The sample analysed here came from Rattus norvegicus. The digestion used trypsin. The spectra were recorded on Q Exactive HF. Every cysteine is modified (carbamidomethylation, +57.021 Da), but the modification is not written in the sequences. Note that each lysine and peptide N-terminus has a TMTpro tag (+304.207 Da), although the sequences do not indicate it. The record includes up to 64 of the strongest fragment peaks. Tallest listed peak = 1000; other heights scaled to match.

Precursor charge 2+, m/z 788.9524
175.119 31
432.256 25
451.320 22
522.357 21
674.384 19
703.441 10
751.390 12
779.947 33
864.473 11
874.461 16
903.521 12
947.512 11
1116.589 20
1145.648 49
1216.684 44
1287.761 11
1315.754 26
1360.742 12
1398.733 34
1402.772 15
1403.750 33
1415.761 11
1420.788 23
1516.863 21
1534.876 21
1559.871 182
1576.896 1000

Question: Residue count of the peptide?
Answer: The peptide is 11 residues long.

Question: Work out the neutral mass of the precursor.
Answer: A neutral mass of 1575.890 Da follows from (m/z − 1.00728) × 2.

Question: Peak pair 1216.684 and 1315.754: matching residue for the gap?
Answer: The distance between the peaks is 99.070, which fits the residue mass of valine (V), 99.068.

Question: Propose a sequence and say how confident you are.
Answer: RLEAELEAVSR, 99%

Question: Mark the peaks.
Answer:
175.12: y1
432.26: y4
674.38: y6
703.44: b3
779.95: p-H2O²⁺
874.46: y8
903.52: b5
1116.59: y10
1145.65: b7
1216.68: b8
1287.76: a9
1315.75: b9
1402.77: b10
1576.90: p